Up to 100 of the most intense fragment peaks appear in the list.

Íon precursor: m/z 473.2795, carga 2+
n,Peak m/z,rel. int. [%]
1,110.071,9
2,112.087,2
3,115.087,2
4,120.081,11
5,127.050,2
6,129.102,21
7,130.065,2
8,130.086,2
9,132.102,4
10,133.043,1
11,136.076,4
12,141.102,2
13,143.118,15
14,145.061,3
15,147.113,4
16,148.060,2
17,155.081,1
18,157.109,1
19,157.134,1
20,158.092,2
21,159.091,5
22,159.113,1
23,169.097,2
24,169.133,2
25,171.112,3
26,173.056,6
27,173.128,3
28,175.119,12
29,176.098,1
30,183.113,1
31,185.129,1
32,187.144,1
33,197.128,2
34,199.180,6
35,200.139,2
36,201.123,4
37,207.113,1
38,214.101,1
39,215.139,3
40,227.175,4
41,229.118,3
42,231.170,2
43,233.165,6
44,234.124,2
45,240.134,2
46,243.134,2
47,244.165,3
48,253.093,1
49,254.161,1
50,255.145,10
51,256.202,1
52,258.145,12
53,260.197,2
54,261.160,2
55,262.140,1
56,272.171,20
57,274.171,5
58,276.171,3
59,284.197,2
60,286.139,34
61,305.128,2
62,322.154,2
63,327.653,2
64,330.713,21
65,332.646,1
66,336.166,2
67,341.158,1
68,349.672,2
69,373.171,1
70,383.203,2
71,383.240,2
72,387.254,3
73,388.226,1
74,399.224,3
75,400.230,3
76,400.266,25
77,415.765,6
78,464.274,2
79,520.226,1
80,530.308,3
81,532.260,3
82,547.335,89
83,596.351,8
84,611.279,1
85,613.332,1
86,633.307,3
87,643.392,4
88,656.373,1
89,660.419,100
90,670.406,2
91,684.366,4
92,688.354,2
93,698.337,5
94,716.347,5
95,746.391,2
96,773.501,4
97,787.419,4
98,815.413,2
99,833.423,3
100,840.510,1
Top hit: DGILFKPR, 99%
Monoisotopic mass: 944.5444 Da
Precursor mass error: +0.1 ppm
Explained intensity: 70%
Cleavages seen: 7 of 7
Taxon: Bos taurus
Precursor neutral mass: 944.544 Da
Residues the ladder does not order: none
Assignments: 112.087 (imm(R-NH3)) | 120.081 (imm(F)) | 143.118 (int. GI-CO) | 145.061 (a_2) | 157.109 (y_1-H2O) | 158.092 (y_1-NH3) | 171.112 (int. GI) | 173.056 (b_2) | 175.119 (y_1) | 199.180 (int. IL-CO) | 227.175 (int. IL) | 233.165 (int. LF-CO) | 254.161 (y_2-H2O) | 255.145 (y_2-NH3) | 258.145 (a_3) | 261.160 (int. LF) | 272.171 (y_2) | 274.171 (y_4²⁺) | 276.171 (int. FK) | 284.197 (int. GIL) | 286.139 (b_3) | 330.713 (y_5²⁺) | 383.240 (y_3-NH3) | 387.254 (y_6²⁺) | 399.224 (b_4) | 400.266 (y_3) | 415.765 (y_7²⁺) | 464.274 (p-H2O²⁺) | 530.308 (y_4-NH3) | 547.335 (y_4) | 643.392 (y_5-NH3) | 656.373 (b_6-H2O) | 660.419 (y_5) | 773.501 (y_6)

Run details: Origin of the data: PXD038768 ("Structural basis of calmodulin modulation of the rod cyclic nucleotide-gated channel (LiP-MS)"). The sample is from Bos taurus. The proteins had been digested by trypsin. MS/MS on Orbitrap Exploris 480, fragmentation by HCD.